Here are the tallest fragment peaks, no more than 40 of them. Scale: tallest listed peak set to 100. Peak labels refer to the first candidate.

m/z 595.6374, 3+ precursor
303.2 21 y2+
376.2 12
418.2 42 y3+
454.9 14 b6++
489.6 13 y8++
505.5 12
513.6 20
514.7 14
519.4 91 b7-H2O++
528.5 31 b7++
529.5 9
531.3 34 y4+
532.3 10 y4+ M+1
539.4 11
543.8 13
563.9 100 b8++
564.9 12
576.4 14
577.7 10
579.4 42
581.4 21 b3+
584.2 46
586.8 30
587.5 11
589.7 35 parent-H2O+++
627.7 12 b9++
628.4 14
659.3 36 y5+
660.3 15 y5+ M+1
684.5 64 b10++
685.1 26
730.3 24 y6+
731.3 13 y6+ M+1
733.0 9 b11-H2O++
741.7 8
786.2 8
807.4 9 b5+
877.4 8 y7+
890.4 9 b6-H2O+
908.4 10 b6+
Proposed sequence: (tmt)-SYTPETFAQLDQR
Assignment confidence: almost certain, 99%
Modifications: a TMT 6/10/11-plex tag on the N-terminus
Precursor error: -2.2 ppm
Matched intensity: 67%
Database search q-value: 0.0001
Source protein: 5-oxoprolinase (Oplah, P97608)
Neutral mass: 1783.890 Da
Residues whose order the peaks leave open: S1-T3, P4-E5, Q12-R13

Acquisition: Sample source (organism): Rattus norvegicus. Sample details: strain: Han Wistar (RjHan:WI); time: 12 weeks on diet; diet: CDAA and CSAA animals mixed in one TMT plex. Proteins were proteolysed with trypsin. Fragmentation by CID; spectra measured on Orbitrap Fusion Lumos. The fragment scans are low resolution (about ±0.5 m/z).